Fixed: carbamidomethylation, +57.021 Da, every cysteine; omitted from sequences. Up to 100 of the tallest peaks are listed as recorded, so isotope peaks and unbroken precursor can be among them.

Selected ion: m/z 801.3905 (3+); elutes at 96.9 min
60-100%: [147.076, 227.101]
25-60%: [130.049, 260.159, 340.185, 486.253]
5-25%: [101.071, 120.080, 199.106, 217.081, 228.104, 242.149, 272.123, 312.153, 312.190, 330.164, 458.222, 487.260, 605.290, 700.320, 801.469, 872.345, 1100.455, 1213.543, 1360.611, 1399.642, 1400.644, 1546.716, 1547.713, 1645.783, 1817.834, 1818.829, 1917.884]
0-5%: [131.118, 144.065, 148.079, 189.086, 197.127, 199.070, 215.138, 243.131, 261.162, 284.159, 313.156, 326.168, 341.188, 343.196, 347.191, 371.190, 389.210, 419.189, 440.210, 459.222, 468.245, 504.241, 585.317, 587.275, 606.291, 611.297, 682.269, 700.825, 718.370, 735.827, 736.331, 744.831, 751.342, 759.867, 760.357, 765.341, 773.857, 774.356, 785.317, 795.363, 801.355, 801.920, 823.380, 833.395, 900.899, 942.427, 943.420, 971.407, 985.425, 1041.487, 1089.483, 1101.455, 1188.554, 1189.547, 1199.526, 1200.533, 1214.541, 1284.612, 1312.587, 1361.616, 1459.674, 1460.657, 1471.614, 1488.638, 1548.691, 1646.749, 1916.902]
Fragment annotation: {"147.076": "y1", "227.101": "internal PE", "486.253": "y4", "130.049": "y1-NH3", "260.159": "y2", "340.185": "internal PEI", "312.153": "b3-H2O", "199.106": "internal PE-CO", "120.080": "imm(F)", "242.149": "y2-H2O", "217.081": "b2", "1399.642": "b12", "458.222": "b4", "605.290": "b5", "700.320": "b12++", "487.260": "y4 isotope", "272.123": "internal VGD", "1546.716": "b13", "1817.834": "b16", "101.071": "imm(Q)", "1547.713": "b13 isotope", "228.104": "internal PE isotope", "330.164": "b3", "1818.829": "b16 isotope", "1645.783": "b14", "1400.644": "b12 isotope", "468.245": "y4-H2O", "773.857": "b13++", "1916.902": "b17", "189.086": "a2", "261.162": "y2 isotope", "199.070": "b2-H2O", "341.188": "internal PEI isotope", "700.825": "b12++ isotope", "718.370": "b6", "343.196": "internal TLQ", "326.168": "internal VPE", "148.079": "y1 isotope", "197.127": "internal VP", "243.131": "y2-NH3", "587.275": "b5-H2O", "774.356": "b13++ isotope", "1284.612": "b11", "215.138": "internal TL", "765.341": "b13-NH3++", "459.222": "b4 isotope", "440.210": "b4-H2O", "371.190": "y3-H2O", "313.156": "b3-H2O isotope", "823.380": "b14++", "504.241": "internal QFLD", "833.395": "b7", "585.317": "y5", "900.899": "b16-NH3++", "419.189": "internal DFVG", "606.291": "b5 isotope"}
Putative IDs:
- DTLQFLDLSHNDFVGDVPEIQ: 99%
Molecular formula: C107H160N26O37
Calculated monoisotopic mass: 2401.1438 Da
Precursor error: +2.5 ppm
Matched intensity: 81%
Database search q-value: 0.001
Cleavage: one end was not made by the enzyme
Order not shown by the fragments: D1-T2, L8-N11, G15-D16, P18-E19

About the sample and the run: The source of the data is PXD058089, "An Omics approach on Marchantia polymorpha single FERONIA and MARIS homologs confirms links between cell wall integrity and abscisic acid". The sample was sourced from Marchantia polymorpha. Experimental condition: run type: fraction series; material: thallus with rhizoids; pooled conditions: Tak-1, Tak-2, Mpfer-1, Mpmri-1; extract: strong cation exchange fractionation; fraction: SCX fraction 5. Peptides were produced with trypsin as the protease. Acquisition details: instrument Q Exactive Plus, fragmentation HCD.